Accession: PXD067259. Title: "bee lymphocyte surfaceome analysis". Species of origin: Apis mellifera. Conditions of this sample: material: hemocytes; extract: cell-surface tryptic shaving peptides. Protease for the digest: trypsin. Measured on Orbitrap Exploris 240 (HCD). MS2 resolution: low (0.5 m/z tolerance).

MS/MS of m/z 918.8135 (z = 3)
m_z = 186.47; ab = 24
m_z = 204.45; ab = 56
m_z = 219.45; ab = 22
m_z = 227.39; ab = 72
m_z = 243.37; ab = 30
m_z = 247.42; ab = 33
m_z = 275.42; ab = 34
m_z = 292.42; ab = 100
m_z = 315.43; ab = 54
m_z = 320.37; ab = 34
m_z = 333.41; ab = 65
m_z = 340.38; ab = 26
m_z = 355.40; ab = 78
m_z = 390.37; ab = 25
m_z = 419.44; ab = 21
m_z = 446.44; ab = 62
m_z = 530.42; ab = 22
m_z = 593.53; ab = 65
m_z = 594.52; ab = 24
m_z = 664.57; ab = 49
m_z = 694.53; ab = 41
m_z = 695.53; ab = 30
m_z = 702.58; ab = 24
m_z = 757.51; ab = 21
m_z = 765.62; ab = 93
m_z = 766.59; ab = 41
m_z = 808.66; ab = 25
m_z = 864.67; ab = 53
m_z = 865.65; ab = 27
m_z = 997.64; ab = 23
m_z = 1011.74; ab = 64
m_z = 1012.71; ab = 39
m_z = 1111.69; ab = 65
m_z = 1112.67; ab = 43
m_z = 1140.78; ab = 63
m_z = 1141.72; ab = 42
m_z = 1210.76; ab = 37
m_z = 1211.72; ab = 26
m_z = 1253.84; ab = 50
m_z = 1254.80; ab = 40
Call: YKPEKPEISSENVLEFVTAFIEGK
Confidence in the match: 90%
Modified residues: none | Chemical formula: C127H196N28O40 | Calculated mass: 2753.4164 Da | Mass error: +0.8 ppm | Intensity explained: 55% | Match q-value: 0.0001 | Organism: Apis mellifera | Observed mass: 2753.419 Da
Labelled peaks: 204.45 [y2], 292.42 [b2], 333.41 [y3], 446.44 [y4], 593.53 [y5], 594.52 [y5 isotope], 664.57 [y6], 765.62 [y7], 766.59 [y7 isotope], 864.67 [y8], 865.65 [y8 isotope], 997.64 [y18-H2O 2+], 1011.74 [y9], 1012.71 [y9 isotope], 1140.78 [y10], 1141.72 [y10 isotope], 1253.84 [y11], 1254.80 [y11 isotope]